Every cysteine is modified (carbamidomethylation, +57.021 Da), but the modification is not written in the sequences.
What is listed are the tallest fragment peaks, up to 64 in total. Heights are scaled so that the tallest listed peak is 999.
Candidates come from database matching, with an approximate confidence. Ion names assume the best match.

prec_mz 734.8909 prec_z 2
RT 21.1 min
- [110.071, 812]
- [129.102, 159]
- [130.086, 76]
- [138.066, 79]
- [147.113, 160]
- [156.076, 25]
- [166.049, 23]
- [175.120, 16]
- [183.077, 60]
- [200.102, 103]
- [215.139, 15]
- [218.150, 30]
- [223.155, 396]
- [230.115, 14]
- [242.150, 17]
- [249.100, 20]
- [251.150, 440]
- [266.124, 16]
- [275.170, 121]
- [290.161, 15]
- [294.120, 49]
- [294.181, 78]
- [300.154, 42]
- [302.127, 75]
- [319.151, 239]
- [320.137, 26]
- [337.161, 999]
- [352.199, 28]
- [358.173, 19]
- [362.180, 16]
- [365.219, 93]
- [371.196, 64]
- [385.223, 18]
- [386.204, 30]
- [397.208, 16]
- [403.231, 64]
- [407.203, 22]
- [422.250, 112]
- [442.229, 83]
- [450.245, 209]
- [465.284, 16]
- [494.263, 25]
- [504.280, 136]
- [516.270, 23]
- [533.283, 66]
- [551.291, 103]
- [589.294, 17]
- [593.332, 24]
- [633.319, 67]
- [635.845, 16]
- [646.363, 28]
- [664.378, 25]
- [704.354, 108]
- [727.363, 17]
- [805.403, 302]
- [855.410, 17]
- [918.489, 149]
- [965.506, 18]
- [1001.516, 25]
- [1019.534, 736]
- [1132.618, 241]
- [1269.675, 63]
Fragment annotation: 147.113 = y_1, 218.150 = y_2, 275.170 = y_3, 403.231 = y_4, 504.280 = y_5, 633.319 = y_6, 704.354 = y_7, 805.403 = y_8, 918.489 = y_9, 1019.534 = y_10, 1132.618 = y_11, 1269.675 = y_12, 200.102 = b_2, 337.161 = b_3, 450.245 = b_4, 551.291 = b_5, 664.378 = b_6, 965.506 = b_9, 129.102 = y_1-H2O, 130.086 = y_1-NH3, 386.204 = y_4-NH3, 1001.516 = y_10-H2O, 183.077 = b_2-NH3, 319.151 = b_3-H2O, 320.137 = b_3-NH3, 533.283 = b_5-H2O, 646.363 = b_6-H2O, 589.294 = b_11-NH3^2, 422.250 = a_4, 215.139 = IT internal, 223.155 = HI-CO internal, 230.115 = TQ internal, 251.150 = HI internal, 266.124 = QH internal, 352.199 = HIT internal, 358.173 = TQGA internal, 465.284 = HITI internal, 110.071 = imm(H)
Ranked matches:
- AQHITITAETQGAK	very strong, 99%
Mods: none | Bond coverage: 12 of 13 | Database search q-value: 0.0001 | Protein match: Flagellar brake protein YcgR (ycgR, P76010) | Location: 68-81 | Organism: Escherichia coli | Neutral mass: 1467.767 Da | Order not shown by the fragments: A1-Q2

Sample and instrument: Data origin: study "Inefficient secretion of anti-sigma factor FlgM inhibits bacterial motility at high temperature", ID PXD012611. Organism(s): Escherichia coli. Conditions of this sample: run type: fraction series; material: cells; pool: peptides of all growth temperatures (37°C and 42°C); extract: high pH reversed-phase peptide fraction. Enzymatic digestion was performed using trypsin. MS/MS acquired on Q Exactive.